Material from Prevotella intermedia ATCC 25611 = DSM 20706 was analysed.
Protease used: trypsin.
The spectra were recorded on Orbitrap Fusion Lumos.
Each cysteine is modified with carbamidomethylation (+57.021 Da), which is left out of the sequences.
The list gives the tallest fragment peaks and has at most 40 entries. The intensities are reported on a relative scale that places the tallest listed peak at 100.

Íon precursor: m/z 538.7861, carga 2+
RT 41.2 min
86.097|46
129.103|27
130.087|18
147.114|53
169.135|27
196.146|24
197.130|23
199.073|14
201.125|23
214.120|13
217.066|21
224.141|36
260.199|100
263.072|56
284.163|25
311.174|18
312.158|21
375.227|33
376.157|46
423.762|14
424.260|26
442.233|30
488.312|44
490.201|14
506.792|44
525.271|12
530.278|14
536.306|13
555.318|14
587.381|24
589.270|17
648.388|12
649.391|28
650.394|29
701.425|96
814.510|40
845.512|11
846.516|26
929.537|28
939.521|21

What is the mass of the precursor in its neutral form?
The neutral mass is 1075.558 Da, from (m/z − 1.00728) × 2.

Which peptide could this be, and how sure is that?
M(ox)DINVLDIK
Confidence: 0.99

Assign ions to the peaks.
| m/z | ion |
|---|---|
| 86.097 | imm L/I |
| 129.103 | y1-H2O |
| 130.087 | y1-NH3 |
| 147.114 | y1 |
| 199.073 | b2-CH4SO |
| 214.120 | int(NV) |
| 260.199 | y2 |
| 263.072 | b2 |
| 312.158 | b3-CH4SO |
| 375.227 | y3 |
| 376.157 | b3 |
| 442.233 | int(DINV) |
| 488.312 | y4 |
| 490.201 | b4 |
| 506.792 | p-CH4SO²⁺ |
| 525.271 | b5-CH4SO |
| 530.278 | p-NH3²⁺ |
| 587.381 | y5 |
| 589.270 | b5 |
| 701.425 | y6 |
| 814.510 | y7 |
| 929.537 | y8 |

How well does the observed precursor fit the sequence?
The computed m/z is 538.7864; the error is therefore -0.6 ppm.

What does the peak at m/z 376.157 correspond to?
The annotation at m/z 376.157 is b3, which stands for the first 3 residues (MDI), charge 1+.

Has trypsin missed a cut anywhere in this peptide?
Missed sites: 0.

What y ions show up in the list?
y1, y2, y3, y4, y5, y6, y7 and y8.